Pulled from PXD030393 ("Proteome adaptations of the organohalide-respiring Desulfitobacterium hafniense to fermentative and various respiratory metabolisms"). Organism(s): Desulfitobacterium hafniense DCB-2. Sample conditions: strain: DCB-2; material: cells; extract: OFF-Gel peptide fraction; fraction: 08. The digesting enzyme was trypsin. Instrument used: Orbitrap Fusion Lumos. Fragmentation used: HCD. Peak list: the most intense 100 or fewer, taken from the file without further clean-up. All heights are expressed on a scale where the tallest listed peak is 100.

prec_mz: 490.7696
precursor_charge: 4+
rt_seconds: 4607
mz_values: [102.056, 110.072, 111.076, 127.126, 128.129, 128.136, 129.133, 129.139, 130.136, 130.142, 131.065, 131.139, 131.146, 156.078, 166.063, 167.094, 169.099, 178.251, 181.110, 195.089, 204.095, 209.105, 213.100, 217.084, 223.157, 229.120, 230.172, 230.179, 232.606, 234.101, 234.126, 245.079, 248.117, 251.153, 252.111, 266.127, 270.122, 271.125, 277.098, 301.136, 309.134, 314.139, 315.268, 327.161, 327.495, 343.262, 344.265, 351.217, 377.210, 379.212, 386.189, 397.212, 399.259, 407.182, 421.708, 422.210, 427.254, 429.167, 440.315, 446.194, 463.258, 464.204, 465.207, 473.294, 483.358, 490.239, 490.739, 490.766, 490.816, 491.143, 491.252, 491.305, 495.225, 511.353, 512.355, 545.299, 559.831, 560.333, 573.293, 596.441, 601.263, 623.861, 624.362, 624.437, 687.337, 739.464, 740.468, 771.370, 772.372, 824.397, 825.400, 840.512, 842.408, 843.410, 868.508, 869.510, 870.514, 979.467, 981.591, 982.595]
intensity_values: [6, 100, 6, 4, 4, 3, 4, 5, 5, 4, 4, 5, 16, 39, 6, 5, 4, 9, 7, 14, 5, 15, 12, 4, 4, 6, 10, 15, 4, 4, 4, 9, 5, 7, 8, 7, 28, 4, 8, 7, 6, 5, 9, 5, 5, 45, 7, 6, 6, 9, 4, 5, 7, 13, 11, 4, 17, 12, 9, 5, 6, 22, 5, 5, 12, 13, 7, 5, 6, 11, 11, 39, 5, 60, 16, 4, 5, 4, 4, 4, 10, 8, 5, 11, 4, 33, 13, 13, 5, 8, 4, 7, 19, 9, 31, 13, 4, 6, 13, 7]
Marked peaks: 156.078 is y1 +H, 213.100 is y2 +G, 270.122 is y3 +G, 407.182 is y4 +H, 204.095 is y4^2, 464.204 is y5 +G, 232.606 is y5^2, 601.263 is y6 +H, 301.136 is y6^2, 771.370 is y8 +GL, 386.189 is y8^2, 842.408 is y9 +A, 421.708 is y9^2, 979.467 is y10 +H, 327.161 is y10^3, 343.262 is b1 +(tmt)-L, 440.315 is b2 +P, 511.353 is b3 +A, 624.437 is b4 +L, 739.464 is b5 +D, 868.508 is b6 +E, 981.591 is b7 +I, 559.831 is b8^2 +H, 623.861 is b10^2 +AG, 195.089 is y2-H2O, 252.111 is y3-H2O, 483.358 is a3, 596.441 is a4, 840.512 is a6, 490.766 is precursor^4, 169.099 is PA internal, 181.110 is HA-CO internal, 209.105 is HA internal, 217.084 is DE-CO internal, 223.157 is IH-CO internal, 229.120 is LD internal, 245.079 is DE internal, 251.153 is IH internal, 266.127 is HAG internal, 309.134 is GHGG internal, 379.212 is IHAG internal, 397.212 is PALD internal, 495.225 is DEIH internal, 102.056 is E immonium, 110.072 is H immonium, 230.172 is tag ion, 127.126 is tag reporter, 128.129 is tag reporter, 128.136 is tag reporter, 129.133 is tag reporter, 129.139 is tag reporter, 130.136 is tag reporter, 130.142 is tag reporter, 131.139 is tag reporter, 131.146 is tag reporter, 111.076 is H immonium M+1, 271.125 is y3 M+1, 327.495 is y10^3 M+1, 344.265 is b1 M+1, 422.210 is y9^2 M+1, 465.207 is y5 M+1, 512.355 is b3 M+1, 560.333 is b8^2 M+1, 624.362 is b10^2 M+1, 740.468 is b5 M+1, 772.372 is y8 M+1, 843.410 is y9 M+1, 869.510 is b6 M+1, 870.514 is b6 M+2, 982.595 is b7 M+1
Rank 1: (tmt)-LPALDEIHAGLHGHGGH 99%
Mass error: +11.0 ppm
Matched intensity: 77%
Cleavages seen: 16 of 16